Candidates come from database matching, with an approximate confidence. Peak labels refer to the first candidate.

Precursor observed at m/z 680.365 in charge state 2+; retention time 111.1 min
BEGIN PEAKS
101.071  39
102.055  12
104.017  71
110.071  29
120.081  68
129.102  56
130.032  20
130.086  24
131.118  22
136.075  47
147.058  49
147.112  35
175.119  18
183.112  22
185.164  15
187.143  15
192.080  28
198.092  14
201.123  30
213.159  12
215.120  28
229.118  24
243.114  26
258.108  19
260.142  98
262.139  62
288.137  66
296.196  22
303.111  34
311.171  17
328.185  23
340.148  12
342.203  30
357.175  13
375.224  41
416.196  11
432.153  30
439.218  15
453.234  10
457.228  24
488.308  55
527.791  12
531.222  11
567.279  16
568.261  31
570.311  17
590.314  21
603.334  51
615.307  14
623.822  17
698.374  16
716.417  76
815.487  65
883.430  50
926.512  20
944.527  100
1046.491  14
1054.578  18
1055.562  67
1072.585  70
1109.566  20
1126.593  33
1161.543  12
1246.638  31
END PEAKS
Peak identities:
y1 +K	147.112
y2 +D	262.139
y3 +L	375.224
y4 +L	488.308
y5 +D	603.334
y6 +L	716.417
y7 +V	815.487
y8 +E	944.527
y9 +Q	1072.585
y10 +C[Propionamide]	1246.638
y10²⁺	623.822
b2 +IC[Propionamide]	288.137
b3 +Q	416.196
y1-H2O	129.102
y1-NH3	130.086
y8-H2O	926.512
y9-H2O	1054.578
y9-NH3	1055.562
y9-H2O²⁺	527.791
y10-NH3²⁺	615.307
a2	260.142
int. VL-CO	185.164
int. EV-CO	201.123
int. VL	213.159
int. EV	229.118
int. QE	258.108
int. C[Propionamide]Q	303.111
int. VLD	328.185
int. EVL	342.203
int. QEV	357.175
int. C[Propionamide]QE	432.153
int. EVLD	457.228
int. C[Propionamide]QEV	531.222
imm. Q	101.071
imm. E	102.055
Call: IC[Propionamide]QEVLDLLDK (confidence 0.90)
Modified residues: propionamide on C2
Theoretical neutral mass: 1358.7116 Da
Intensity explained: 63%
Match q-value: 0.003

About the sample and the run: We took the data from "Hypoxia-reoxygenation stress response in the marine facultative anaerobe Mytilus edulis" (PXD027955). The sample derives from Mytilus edulis. Conditions of this sample: material: digestive gland mitochondria; extract: phosphoprotein enrichment; treatment: hypoxia-reoxygenation (10 min anoxia, 15 min reoxygenation). The digest was prepared with trypsin. The experiment used Q Exactive as its mass spectrometer.